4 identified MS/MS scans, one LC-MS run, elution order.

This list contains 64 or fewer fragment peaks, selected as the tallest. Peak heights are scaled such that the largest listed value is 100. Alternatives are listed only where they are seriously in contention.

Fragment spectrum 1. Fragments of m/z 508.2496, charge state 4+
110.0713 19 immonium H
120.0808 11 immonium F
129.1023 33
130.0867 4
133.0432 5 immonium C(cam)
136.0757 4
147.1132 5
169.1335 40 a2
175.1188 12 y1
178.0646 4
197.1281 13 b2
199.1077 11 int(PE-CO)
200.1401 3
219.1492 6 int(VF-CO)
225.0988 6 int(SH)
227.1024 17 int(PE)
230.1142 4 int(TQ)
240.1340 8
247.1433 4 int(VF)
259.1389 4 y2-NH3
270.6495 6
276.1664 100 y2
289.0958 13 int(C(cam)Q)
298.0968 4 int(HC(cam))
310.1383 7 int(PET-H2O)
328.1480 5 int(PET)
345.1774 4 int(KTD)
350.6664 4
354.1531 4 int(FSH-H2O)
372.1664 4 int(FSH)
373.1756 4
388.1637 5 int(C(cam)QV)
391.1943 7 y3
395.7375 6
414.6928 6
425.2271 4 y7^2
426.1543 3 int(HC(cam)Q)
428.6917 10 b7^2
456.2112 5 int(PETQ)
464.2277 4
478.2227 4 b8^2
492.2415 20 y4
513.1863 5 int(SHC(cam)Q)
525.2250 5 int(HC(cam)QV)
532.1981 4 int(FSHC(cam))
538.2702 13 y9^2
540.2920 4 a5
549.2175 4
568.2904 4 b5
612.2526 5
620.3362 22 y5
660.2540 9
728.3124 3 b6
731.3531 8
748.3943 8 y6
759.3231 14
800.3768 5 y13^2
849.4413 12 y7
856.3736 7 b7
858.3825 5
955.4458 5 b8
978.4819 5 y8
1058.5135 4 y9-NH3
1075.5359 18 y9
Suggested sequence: PVFSHC(cam)QVPETQKTDTR - 0.99
Observed mass: 2028.969 Da

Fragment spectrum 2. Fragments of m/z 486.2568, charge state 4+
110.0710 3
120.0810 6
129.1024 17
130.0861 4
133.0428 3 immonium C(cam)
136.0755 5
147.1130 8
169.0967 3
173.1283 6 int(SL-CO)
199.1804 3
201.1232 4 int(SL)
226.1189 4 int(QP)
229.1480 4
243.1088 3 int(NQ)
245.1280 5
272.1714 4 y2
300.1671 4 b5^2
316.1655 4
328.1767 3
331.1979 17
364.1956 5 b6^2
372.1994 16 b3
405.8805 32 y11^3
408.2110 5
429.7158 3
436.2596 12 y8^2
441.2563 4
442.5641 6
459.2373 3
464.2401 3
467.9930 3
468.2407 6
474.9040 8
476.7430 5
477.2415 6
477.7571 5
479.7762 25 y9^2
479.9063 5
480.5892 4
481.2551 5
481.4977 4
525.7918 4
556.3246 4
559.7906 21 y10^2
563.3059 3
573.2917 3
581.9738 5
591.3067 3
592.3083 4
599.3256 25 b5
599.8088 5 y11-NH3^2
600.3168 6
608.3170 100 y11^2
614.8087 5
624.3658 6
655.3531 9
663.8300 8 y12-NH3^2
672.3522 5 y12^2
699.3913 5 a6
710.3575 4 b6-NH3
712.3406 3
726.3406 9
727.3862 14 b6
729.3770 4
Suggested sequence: RNTLNQPC(cam)SGSVSLRPR - 0.99
Observed mass: 1940.998 Da

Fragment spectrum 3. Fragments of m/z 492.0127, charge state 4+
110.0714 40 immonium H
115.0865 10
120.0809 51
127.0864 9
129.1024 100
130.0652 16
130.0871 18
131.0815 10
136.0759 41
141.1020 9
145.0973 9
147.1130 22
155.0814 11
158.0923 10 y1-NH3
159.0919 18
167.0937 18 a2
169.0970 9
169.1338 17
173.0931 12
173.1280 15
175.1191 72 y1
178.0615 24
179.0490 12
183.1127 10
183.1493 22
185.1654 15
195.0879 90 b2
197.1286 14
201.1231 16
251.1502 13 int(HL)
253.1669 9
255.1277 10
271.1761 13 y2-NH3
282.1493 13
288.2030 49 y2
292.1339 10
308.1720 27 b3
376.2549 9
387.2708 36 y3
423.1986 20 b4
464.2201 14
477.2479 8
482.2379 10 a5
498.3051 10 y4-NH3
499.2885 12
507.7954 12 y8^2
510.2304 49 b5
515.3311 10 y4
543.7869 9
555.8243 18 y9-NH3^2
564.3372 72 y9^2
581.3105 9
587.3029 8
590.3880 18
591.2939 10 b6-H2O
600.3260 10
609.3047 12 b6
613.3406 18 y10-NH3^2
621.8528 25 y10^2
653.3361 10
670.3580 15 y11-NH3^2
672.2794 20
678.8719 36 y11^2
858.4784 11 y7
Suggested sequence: GHLDSVNDLRTQNQVLR - 0.99
Observed mass: 1964.022 Da

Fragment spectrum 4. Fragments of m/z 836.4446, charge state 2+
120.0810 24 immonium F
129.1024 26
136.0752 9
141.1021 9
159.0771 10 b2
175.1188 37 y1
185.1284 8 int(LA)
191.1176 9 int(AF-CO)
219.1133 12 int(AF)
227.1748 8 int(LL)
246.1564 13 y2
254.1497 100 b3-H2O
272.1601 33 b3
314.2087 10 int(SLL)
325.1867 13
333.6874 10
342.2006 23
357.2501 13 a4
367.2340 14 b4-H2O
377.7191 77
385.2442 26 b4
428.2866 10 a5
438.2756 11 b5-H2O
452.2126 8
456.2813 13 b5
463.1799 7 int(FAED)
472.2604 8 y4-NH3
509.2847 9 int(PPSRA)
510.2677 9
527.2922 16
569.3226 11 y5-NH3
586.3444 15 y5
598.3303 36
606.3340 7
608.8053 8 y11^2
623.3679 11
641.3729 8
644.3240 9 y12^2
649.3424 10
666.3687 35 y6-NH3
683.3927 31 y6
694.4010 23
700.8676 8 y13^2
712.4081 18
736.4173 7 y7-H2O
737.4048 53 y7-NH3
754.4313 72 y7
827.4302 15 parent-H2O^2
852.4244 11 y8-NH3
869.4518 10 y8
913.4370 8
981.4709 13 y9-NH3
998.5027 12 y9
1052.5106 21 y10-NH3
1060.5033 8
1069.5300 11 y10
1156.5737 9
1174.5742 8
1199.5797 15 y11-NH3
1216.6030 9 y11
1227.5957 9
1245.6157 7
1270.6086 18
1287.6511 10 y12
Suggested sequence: ASLLAFAEDAPPSRAR - 0.99
Observed mass: 1670.875 Da

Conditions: Sample details: run type: standard. Fragmentation by HCD. The sample consists of synthetic peptides.